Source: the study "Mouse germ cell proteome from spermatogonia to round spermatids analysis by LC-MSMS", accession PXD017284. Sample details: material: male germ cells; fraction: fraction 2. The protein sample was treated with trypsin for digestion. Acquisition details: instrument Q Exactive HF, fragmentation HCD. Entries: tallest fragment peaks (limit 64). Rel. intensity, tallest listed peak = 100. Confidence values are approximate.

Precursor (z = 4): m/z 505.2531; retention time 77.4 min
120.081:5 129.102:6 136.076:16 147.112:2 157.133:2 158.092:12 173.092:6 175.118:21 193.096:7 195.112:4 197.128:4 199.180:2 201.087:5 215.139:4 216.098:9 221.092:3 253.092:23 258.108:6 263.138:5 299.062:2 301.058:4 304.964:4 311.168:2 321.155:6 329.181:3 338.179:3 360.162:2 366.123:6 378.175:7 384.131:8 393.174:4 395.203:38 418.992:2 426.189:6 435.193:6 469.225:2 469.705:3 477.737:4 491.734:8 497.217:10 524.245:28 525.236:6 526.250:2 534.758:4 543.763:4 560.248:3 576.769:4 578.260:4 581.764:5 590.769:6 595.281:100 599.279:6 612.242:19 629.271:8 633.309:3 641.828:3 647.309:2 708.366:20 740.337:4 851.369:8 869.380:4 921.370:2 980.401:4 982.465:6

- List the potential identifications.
  HDMLDKEISQLIAEGYR
Match confidence: 99%
Other candidates: none found

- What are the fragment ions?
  [(136.076, "immonium Y"), (158.092, "y1-NH3"), (173.092, "internal AE-CO"), (175.118, "y1"), (193.096, "internal GY-CO"), (201.087, "internal AE"), (216.098, "internal SQ"), (221.092, "internal GY"), (253.092, "b2"), (258.108, "internal AEG"), (311.168, "internal ISQ-H2O"), (321.155, "y2-NH3"), (329.181, "internal ISQ"), (338.179, "y2"), (366.123, "b3-H2O"), (378.175, "y3-NH3"), (384.131, "b3"), (395.203, "y3"), (426.189, "b7-H2O²⁺"), (435.193, "b7²⁺"), (491.734, "b8²⁺"), (497.217, "b4"), (524.245, "y4"), (526.250, "b9-H2O²⁺"), (578.260, "y5-NH3"), (590.769, "b10-NH3²⁺"), (595.281, "y5"), (599.279, "b10²⁺"), (612.242, "b5"), (647.309, "b11-NH3²⁺"), (708.366, "y6"), (740.337, "b6"), (851.369, "b7-H2O"), (869.380, "b7"), (982.465, "b8")]

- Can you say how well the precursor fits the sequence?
  The mass error is -5.2 ppm, as the calculated m/z is 505.2557.

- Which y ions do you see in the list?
  y1, y2, y3, y4, y5 and y6.

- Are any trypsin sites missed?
  Missed cleavage count: 1; located after K6.

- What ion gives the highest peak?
  m/z 595.281 = y5; the last 5 residues (AEGYR), charge 1+.